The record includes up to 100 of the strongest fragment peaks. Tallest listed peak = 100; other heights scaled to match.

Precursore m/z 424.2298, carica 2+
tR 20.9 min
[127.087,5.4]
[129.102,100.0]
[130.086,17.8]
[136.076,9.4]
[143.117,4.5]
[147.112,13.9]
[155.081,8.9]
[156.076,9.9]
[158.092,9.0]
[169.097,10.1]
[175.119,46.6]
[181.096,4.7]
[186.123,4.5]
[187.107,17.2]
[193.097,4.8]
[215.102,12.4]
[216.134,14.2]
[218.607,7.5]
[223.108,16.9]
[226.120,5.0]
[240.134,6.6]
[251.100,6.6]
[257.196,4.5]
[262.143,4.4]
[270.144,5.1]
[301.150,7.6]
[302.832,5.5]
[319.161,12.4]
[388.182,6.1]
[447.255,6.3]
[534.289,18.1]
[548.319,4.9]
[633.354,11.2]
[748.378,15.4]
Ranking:
1. VDVSKGDK, 99%
Mods: none
Molecular formula: C35H62N10O14
Precursor error: +0.4 ppm
Share of listed intensity explained: 55%
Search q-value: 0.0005
Cleavage: one end was not made by the enzyme
Residues whose order the peaks leave open: G6-D7
Identified fragments: 129.102 y1-H2O, 534.289 y5, 130.086 y1-NH3, 187.107 a2, 748.378 y7, 147.112 y1, 215.102 b2, 319.161 y3, 633.354 y6, 301.150 y3-H2O, 447.255 y4, 388.182 internal SKGD

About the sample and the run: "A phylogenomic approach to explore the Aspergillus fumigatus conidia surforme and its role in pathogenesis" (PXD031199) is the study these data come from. Experimental condition: material: conidial surface peptides (trypsin shaving); medium: potato dextrose agar. Enzyme: trypsin. Instrument: Q Exactive HF.